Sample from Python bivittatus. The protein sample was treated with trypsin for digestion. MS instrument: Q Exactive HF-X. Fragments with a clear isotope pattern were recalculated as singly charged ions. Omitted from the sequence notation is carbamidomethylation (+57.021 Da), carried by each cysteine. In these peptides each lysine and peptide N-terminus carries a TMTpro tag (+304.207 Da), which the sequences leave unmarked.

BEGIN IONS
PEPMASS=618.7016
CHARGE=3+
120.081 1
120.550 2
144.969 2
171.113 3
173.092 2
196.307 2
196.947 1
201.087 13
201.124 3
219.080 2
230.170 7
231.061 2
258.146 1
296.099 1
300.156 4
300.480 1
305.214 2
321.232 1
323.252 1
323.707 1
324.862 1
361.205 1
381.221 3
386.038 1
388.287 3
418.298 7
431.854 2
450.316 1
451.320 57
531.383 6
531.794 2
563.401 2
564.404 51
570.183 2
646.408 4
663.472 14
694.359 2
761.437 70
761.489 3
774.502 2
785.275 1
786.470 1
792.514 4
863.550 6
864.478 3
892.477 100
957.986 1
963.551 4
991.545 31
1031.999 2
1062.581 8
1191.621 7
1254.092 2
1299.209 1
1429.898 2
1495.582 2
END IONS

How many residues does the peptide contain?
A total of 11 residues.

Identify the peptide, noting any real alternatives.
LIDDMVAQ(deam)VLK, 99%

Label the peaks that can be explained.
b5: 892.48
b4: 761.44
y1: 451.32
y2: 564.40
b6: 991.55
y3: 663.47
internal AQ(deam): 201.09
b7: 1062.58
b1: 418.30
b8: 1191.62
b2: 531.38
y5: 863.55
a6: 963.55
internal VAQ(deam): 300.16
b3: 646.41
y4: 792.51
internal VA: 171.11
a5: 864.48
internal AQ(deam)-CO: 173.09
internal DD: 231.06
tag ion: 305.21
y4-H2O: 774.50

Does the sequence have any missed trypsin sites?
Zero missed sites.

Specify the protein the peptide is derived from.
Isocitrate dehydrogenase [NADP] (IDH2, A0A9F2R1W4), residues 237 to 247.

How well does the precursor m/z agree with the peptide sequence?
The calculated m/z equals 618.7016; accordingly, the error equals 0.0 ppm.

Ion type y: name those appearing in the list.
y1, y2, y3, y4 and y5.